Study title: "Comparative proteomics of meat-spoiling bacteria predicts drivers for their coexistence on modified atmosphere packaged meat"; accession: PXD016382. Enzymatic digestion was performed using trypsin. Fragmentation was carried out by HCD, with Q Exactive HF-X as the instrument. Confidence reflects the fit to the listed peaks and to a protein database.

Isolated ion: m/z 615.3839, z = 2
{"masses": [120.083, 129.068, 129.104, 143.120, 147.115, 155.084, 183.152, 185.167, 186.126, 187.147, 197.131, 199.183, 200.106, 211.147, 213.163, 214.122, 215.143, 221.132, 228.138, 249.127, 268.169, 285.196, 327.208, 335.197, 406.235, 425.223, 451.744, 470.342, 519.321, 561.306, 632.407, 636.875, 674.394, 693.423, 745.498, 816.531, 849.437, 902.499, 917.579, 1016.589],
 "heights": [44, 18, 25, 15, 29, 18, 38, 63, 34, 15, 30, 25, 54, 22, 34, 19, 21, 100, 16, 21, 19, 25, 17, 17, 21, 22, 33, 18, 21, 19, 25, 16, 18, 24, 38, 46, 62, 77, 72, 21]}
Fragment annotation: 147.12 y_1 | 335.20 y_3 | 406.24 y_4 | 519.32 y_5 | 632.41 y_6 | 745.50 y_7 | 816.53 y_8 | 917.58 y_9 | 129.07 b_2 | 200.11 b_3 | 129.10 y_1-18
Peptide candidates:
* AGALTALLIASTK	medium
* AGALTALIIASTK	very low
Leucine and isoleucine cannot be told apart here.